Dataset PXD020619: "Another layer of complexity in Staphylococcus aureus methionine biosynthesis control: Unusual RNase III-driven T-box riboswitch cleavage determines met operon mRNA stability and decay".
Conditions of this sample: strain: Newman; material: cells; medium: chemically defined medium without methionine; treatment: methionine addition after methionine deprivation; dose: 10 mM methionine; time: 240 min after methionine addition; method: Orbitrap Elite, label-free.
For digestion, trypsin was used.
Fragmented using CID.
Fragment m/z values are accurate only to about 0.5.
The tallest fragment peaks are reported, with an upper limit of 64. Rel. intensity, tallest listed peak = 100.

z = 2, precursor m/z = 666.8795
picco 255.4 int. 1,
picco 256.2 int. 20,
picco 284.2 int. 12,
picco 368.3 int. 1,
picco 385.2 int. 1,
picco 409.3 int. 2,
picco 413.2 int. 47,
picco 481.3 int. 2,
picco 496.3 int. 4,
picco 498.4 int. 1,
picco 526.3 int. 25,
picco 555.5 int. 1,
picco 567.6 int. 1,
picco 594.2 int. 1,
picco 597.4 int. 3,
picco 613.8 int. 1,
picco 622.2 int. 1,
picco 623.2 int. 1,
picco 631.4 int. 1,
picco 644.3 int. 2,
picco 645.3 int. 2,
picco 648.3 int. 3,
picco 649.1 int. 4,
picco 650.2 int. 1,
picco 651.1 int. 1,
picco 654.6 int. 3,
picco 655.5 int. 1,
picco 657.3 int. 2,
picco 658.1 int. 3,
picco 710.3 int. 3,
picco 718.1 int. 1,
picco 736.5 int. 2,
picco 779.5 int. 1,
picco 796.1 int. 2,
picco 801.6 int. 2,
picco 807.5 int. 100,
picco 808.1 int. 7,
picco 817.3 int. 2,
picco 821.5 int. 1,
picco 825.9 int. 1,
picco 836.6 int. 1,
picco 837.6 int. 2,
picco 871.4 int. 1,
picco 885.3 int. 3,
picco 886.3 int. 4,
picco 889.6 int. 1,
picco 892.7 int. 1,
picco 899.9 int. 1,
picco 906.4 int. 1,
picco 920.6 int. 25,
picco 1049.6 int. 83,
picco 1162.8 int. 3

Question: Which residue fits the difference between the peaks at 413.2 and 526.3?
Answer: For a gap of 113.1, the match is leucine or isoleucine (L/I), with residue mass 113.1.

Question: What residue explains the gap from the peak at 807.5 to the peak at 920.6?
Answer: Taking the difference yields 113.1, in agreement with leucine or isoleucine (L/I), residue mass 113.1.

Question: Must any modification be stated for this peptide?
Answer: Yes, this peptide carries carbamidomethylation on the N-terminus.

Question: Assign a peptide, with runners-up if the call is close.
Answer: (cam)-IIELPITSSFR (prob. 90%)

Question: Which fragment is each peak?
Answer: 256.2 a2, 284.2 b2, 413.2 b3, 496.3 y4, 526.3 b4, 597.4 y5, 658.1 parent-H2O++, 807.5 y7, 920.6 y8, 1049.6 y9, 1162.8 y10

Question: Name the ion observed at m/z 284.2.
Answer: The peak at m/z 284.2 is assigned to b2, which represents the first 2 residues (II), charge 1+.

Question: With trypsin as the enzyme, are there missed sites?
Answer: None present.